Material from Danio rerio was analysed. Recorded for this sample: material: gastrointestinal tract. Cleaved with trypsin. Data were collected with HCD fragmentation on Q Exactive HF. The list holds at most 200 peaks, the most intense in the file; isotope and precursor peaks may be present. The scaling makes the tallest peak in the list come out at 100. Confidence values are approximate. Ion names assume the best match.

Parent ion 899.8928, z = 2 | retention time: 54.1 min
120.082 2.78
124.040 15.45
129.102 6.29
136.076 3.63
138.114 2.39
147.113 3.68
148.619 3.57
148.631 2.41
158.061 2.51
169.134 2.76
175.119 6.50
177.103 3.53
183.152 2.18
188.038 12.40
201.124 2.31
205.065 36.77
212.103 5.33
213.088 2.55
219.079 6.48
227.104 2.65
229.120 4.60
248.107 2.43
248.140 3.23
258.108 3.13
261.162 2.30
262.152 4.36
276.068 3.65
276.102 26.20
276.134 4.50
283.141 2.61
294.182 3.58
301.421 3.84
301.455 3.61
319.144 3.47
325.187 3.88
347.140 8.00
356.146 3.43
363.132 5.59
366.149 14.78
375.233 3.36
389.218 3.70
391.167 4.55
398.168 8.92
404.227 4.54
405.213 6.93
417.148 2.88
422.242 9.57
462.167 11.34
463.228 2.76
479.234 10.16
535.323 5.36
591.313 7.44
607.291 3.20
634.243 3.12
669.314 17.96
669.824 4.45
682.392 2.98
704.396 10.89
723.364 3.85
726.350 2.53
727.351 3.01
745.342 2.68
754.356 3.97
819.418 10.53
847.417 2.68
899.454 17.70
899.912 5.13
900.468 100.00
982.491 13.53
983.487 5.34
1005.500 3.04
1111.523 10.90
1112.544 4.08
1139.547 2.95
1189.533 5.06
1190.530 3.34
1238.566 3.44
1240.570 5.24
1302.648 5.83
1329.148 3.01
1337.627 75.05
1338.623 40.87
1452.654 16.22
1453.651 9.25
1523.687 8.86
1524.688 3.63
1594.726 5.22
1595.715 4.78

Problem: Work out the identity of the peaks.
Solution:
y1 +R 175.12
y2 +S 262.15
y3 +L 375.23
y5 +SE 591.31
y6 +L 704.40
y7 +D 819.42
y8 +Y 982.49
y9 +E 1111.52
y10 +E 1240.57
y11 +P 1337.63
y11++ 669.31
y12 +D 1452.65
y13 +A 1523.69
y14 +A 1594.73
b2 +GM[Oxidation] 205.07
b3 +A 276.10
b4 +A 347.14
b5 +D 462.17
b3-CH4SO 212.10
b4-CH4SO 283.14
b5-CH4SO 398.17
a3 248.11
a4 319.14
int LS 201.12
int DP 213.09
int M[Oxidation]A 219.08
int PE 227.10
int DL 229.12
int AAD 258.11
int PEE 356.15
Y immonium 136.08
y8 M+1 983.49
y11 M+1 1338.62
y12 M+1 1453.65
y13 M+1 1524.69

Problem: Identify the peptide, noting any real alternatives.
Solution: GM[Oxidation]AADPEEYDLSELSR
How sure: very strong, 99%